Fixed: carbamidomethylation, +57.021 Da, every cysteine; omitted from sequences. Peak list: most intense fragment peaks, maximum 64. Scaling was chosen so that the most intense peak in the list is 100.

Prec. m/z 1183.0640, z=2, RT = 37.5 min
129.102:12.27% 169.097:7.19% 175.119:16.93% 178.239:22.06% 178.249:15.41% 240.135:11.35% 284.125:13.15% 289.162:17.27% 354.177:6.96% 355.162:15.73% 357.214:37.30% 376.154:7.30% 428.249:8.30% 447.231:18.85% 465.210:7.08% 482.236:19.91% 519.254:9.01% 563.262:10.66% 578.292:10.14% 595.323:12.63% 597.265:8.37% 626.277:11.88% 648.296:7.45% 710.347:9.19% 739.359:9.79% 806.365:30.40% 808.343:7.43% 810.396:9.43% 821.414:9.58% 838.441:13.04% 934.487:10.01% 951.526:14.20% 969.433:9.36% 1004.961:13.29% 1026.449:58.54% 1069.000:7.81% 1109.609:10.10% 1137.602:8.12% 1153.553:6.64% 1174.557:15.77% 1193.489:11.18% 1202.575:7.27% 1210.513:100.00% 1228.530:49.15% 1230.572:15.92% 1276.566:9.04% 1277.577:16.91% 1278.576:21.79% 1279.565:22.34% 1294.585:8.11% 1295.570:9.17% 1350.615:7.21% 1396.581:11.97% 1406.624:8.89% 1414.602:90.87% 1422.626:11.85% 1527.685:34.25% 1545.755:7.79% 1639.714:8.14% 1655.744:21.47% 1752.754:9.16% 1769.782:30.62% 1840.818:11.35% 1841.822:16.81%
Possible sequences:
1. KIDPAANQIWW(+15.99)GYGTETENR (confidence 90%)
Molecular formula: C105H153N29O34 | Error: -0.0 ppm | Share of listed intensity explained: 67% | Bond coverage: 14 of 19 | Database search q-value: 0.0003 | Measured neutral mass: 2364.113 Da | Residues whose order the peaks leave open: K1-D3, P4-A5, G14-T15, T17-E18
Annotation:
169.097  int. PA
175.119  y1
240.135  int. PAA
284.125  int. DPA
289.162  y2
354.177  int. PAAN
355.162  int. DPAA
357.214  b3
482.236  int. PAANQ
519.254  y4
595.323  int. PAANQI
648.296  y5
806.365  y7
821.414  b8-NH3
838.441  b8
951.526  b9
969.433  y8
1004.961  y17++
1026.449  y9
1109.609  a10
1137.602  b10
1174.557  precursor-NH3++
1210.513  y10-H2O
1228.530  y10
1396.581  y11-H2O
1414.602  y11
1527.685  y12
1655.744  y13
1752.754  y14-NH3
1769.782  y14
1840.818  y15
1841.822  y15 13C

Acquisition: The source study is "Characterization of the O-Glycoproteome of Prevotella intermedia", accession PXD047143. This sample is of Prevotella intermedia ATCC 25611 = DSM 20706 origin. Sample details: strain: ATCC 25611. Proteins were cut into peptides with trypsin. Fragmentation by HCD; spectra measured on Orbitrap Fusion Lumos.